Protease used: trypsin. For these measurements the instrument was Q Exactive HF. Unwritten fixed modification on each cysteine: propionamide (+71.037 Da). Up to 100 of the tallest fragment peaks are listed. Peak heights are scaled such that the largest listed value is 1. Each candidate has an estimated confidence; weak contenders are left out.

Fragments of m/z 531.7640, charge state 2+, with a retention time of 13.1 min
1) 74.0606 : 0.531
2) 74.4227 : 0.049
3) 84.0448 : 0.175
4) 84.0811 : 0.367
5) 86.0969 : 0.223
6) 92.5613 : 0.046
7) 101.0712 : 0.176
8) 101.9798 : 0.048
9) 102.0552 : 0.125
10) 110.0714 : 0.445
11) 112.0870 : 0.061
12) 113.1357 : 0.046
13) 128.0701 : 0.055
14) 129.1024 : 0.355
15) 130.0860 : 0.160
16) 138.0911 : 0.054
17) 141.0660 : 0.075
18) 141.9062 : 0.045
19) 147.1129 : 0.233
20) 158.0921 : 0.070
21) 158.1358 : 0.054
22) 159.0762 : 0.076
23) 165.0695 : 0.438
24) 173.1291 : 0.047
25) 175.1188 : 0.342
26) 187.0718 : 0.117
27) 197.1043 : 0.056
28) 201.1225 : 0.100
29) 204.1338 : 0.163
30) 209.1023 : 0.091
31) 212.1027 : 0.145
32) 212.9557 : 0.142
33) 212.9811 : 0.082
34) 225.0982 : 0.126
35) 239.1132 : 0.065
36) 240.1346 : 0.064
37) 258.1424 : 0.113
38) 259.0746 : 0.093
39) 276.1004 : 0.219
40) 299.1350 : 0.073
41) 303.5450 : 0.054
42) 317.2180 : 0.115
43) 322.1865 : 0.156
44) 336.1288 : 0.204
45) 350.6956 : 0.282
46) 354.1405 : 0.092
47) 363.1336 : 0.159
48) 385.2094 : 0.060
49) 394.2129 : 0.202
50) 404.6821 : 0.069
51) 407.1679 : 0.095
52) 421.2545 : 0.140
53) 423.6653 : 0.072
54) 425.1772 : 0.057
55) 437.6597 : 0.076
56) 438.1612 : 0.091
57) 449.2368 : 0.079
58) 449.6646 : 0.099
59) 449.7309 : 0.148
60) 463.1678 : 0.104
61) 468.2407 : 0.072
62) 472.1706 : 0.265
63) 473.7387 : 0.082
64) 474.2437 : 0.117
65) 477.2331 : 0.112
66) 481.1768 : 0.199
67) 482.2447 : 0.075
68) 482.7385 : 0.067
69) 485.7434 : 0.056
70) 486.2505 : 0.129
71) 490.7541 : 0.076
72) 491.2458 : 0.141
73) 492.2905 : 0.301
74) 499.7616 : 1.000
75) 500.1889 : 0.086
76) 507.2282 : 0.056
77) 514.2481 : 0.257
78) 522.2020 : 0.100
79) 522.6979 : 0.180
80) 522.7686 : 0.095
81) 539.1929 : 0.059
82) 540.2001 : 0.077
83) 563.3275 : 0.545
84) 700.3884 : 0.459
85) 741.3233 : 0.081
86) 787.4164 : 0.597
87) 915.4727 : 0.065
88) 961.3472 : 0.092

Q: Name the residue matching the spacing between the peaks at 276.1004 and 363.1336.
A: Gap: 87.0332 | Match: serine (S) | Residue mass: 87.0320

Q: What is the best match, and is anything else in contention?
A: M(ox)QSHAAVFR (prob. 99%)

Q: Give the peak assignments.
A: 84.0448 Q-NH3 immonium | 101.0712 Q immonium | 110.0714 H immonium | 112.0870 R-NH3 immonium | 158.0921 y1-NH3 | 175.1188 y1 | 212.1027 b2-CH4SO | 259.0746 b2-NH3 | 276.1004 b2 | 299.1350 b3-CH4SO | 322.1865 y2 | 350.6956 y6²⁺ | 363.1336 b3 | 385.2094 y7-H2O²⁺ | 394.2129 y7²⁺ | 421.2545 y3 | 449.2368 y8-H2O²⁺ | 449.7309 y8-NH3²⁺ | 492.2905 y4 | 499.7616 parent-CH4SO²⁺ | 500.1889 b4 | 507.2282 b5-CH4SO | 563.3275 y5 | 700.3884 y6 | 741.3233 b7 | 787.4164 y7 | 915.4727 y8